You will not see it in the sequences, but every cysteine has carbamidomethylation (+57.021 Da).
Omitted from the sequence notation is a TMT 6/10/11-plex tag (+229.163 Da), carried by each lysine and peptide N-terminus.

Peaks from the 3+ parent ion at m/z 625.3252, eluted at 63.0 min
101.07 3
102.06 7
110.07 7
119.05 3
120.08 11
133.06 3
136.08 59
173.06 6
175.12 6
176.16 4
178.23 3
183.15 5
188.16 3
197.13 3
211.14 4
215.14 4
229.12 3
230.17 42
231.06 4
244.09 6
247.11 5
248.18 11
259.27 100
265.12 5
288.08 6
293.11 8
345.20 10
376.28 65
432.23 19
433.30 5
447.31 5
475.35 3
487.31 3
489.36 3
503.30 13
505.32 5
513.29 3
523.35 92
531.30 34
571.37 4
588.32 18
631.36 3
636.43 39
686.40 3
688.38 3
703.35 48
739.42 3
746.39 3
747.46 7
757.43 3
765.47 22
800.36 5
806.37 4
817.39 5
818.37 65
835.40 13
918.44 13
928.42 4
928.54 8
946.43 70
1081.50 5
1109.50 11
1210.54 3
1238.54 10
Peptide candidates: {"DSVGDDQYEIFK": 0.99}
Modifications: only the fixed ones
Calculated monoisotopic mass: 1872.9511 Da
Explained intensity: 76%
Bonds covered: 11 of 11
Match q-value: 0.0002
From protein: Lysine--tRNA ligase (lysS, P37477)
Location: 99-110
Order not fixed by the main ion series: none
Labelled peaks: 523.35 is y2; 946.43 is b7; 376.28 is y1; 818.37 is b6; 136.08 is immonium Y; 703.35 is b5; 230.17 is cleaved tag; 636.43 is y3; 531.30 is b3; 765.47 is y4; 432.23 is b2; 588.32 is b4; 503.30 is a3; 918.44 is a7; 1109.50 is b8; 120.08 is immonium F; 1238.54 is b9; 345.20 is b1; 928.54 is y5; 293.11 is internal YE; 102.06 is immonium E; 747.46 is y4-H2O; 288.08 is internal GDD; 173.06 is internal GD; 244.09 is internal DQ; 1081.50 is a8; 800.36 is b6-H2O; 265.12 is internal YE-CO; 231.06 is internal DD; 928.42 is b7-H2O; 101.07 is immonium Q; 1210.54 is a9; 513.29 is b3-H2O

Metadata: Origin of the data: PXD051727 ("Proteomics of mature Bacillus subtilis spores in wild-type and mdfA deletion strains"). The material is from Bacillus subtilis PY79. Digestion: trypsin. The instrument was Orbitrap Fusion.